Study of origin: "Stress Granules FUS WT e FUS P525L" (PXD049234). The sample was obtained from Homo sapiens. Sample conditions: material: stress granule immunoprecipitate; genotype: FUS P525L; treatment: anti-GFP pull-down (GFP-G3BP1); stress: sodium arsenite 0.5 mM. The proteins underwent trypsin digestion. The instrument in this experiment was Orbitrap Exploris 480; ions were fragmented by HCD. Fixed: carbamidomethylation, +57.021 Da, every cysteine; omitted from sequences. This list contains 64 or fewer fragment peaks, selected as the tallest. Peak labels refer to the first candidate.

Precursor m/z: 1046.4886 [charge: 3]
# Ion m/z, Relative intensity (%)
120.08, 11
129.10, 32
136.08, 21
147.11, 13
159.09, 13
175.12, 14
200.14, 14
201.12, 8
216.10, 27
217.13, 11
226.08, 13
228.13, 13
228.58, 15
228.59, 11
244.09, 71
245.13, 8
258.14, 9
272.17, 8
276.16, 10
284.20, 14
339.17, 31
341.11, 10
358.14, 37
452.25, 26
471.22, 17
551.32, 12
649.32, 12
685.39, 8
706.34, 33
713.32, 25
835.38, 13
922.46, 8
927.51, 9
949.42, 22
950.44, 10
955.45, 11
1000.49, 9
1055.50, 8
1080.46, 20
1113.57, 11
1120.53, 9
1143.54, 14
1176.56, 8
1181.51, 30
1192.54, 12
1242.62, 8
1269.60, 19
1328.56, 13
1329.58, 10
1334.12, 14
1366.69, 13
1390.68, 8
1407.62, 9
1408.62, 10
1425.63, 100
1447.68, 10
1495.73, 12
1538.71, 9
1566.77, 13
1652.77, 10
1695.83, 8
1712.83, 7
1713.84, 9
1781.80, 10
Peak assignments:
147.11 → y(1)
276.16 → y(2)
649.32 → y(5)
706.34 → y(6)
835.38 → y(7)
949.42 → y(8)
1080.46 → y(9)
1181.51 → y(10)
1425.63 → y(12)
713.32 → y(12)^2
1538.71 → y(13)
1652.77 → y(14)
1781.80 → y(15)
955.45 → y(16)^2
1055.50 → y(18)^2
1176.56 → y(20)^2
1269.60 → y(22)^2
1334.12 → y(23)^2
1390.68 → y(24)^2
1447.68 → y(25)^2
244.09 → b(2)
358.14 → b(3)
471.22 → b(4)
1712.83 → b(15)
129.10 → y(1)-H2O
258.14 → y(2)-H2O
1407.62 → y(12)-H2O
1408.62 → y(12)-NH3
226.08 → b(2)-H2O
341.11 → b(3)-NH3
1143.54 → b(20)-NH3^2
216.10 → a(2)
200.14 → int NL-CO
201.12 → int SL
217.13 → int PF-CO
228.13 → int NL
245.13 → int PF
120.08 → immonium F
1713.84 → b(15) M+1
Possible peptides: {"NENLEGELESLKENLPFTMNEGPFEEK": 0.99}
Chemical formula: C136H209N33O50S; Share of listed intensity explained: 69%; Cleavages seen: 19 of 26; From protein: Centriolin (CNTRL, Q7Z7A1); Measured neutral mass: 3136.444 Da; Order not fixed by the main ion series: N1-E2, G6-E7, L8-E9, S10-L11, P16-F17, P23-E25